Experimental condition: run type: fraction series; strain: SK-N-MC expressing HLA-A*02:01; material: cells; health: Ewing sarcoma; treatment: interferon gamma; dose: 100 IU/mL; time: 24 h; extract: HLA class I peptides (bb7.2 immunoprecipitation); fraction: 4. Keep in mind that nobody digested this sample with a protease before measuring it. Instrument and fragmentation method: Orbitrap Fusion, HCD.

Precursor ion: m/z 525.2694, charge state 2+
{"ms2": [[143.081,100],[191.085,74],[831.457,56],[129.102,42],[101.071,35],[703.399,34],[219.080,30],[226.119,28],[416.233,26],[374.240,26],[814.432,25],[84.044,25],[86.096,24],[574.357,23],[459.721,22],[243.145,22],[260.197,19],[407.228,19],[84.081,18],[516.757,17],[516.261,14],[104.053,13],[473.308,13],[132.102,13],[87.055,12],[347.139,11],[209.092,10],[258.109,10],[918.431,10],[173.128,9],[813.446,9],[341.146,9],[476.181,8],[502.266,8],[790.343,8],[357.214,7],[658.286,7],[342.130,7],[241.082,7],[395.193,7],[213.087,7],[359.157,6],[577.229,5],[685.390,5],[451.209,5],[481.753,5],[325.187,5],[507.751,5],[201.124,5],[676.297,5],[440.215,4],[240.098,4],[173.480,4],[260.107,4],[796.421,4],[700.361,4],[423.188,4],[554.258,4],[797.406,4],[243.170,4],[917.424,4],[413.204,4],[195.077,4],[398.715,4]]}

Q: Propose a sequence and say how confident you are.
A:
1. SMQETVNKL 99%

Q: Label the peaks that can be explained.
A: 132.102 = y1 | 260.197 = y2 | 374.240 = y3 | 473.308 = y4 | 574.357 = y5 | 703.399 = y6 | 831.457 = y7 | 416.233 = y7 2+ | 481.753 = y8 2+ | 219.080 = b2 | 347.139 = b3 | 476.181 = b4 | 577.229 = b5 | 676.297 = b6 | 790.343 = b7 | 918.431 = b8 | 459.721 = b8 2+ | 243.170 = y2-NH3 | 357.214 = y3-NH3 | 685.390 = y6-H2O | 813.446 = y7-H2O | 814.432 = y7-NH3 | 407.228 = y7-H2O 2+ | 658.286 = b6-H2O | 451.209 = b8-NH3 2+ | 191.085 = a2 | 516.261 = parent-H2O 2+ | 516.757 = parent-NH3 2+ | 173.128 = internal-TV-CO | 201.124 = internal-TV | 240.098 = internal-QE-H2O | 243.145 = internal-NK | 258.109 = internal-QE | 260.107 = internal-MQ | 341.146 = internal-QET-H2O | 359.157 = internal-QET | 84.044 = Imm-E-H2O | 84.081 = Imm-K-NH3 | 86.096 = Imm-L/I | 87.055 = Imm-N | 101.071 = Imm-Q | 104.053 = Imm-M

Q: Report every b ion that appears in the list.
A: b2, b3, b4, b5, b6, b7 and b8.